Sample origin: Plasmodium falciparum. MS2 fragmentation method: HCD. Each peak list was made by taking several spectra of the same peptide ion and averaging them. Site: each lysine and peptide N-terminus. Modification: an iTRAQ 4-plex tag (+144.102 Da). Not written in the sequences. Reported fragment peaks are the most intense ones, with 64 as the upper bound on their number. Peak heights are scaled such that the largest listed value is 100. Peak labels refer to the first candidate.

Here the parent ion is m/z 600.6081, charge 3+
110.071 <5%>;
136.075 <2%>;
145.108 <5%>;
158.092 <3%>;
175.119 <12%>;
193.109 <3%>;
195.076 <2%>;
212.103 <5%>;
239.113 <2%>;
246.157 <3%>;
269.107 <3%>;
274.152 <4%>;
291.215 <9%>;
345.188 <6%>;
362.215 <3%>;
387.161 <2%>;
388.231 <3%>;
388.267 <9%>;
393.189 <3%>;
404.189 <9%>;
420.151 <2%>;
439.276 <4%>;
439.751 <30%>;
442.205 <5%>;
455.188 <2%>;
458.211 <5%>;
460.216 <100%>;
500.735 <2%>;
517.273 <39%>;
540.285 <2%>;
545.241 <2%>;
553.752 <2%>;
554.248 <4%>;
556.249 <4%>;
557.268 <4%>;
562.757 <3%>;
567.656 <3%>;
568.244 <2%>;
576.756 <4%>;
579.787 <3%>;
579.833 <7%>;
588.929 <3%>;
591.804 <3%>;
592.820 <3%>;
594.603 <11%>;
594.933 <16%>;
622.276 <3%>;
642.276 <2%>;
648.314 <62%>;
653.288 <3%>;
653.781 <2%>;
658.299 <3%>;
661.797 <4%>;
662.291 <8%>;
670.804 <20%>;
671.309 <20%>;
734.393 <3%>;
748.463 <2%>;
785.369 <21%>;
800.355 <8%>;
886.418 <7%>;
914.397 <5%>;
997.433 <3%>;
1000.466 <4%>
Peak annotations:
175.12	y1
404.19	y3
517.27	y4
648.31	y5
785.37	y6
393.19	y6(2+)
886.42	y7
1000.47	y8
500.74	y8(2+)
622.28	y10(2+)
670.80	y11(2+)
274.15	b1
345.19	b2
460.22	b3
557.27	b4
671.31	b5
800.36	b6
914.40	b7
576.76	b9(2+)
642.28	b10(2+)
158.09	y1-NH3
387.16	y3-NH3
556.25	y9-H2O(2+)
661.80	y11-H2O(2+)
662.29	y11-NH3(2+)
442.21	b3-H2O
997.43	b8-H2O
568.24	b9-NH3(2+)
246.16	a1
594.60	p-H2O(3+)
594.93	p-NH3(3+)
212.10	int PN
239.11	int TH
269.11	int HM
455.19	int PNEN
110.07	H immonium
145.11	cleaved tag
Peptide call: EADPNENTHMLNDR
Posterior probability: 99%
PTMs: only the fixed ones | Elemental formula: C69[13C]3H114N23[15N]O28S | Calculated mass: 1798.8026 Da | Share of listed intensity explained: 78% | Cleavages seen: 12 of 13 | Stretches of unproven order: N12-D13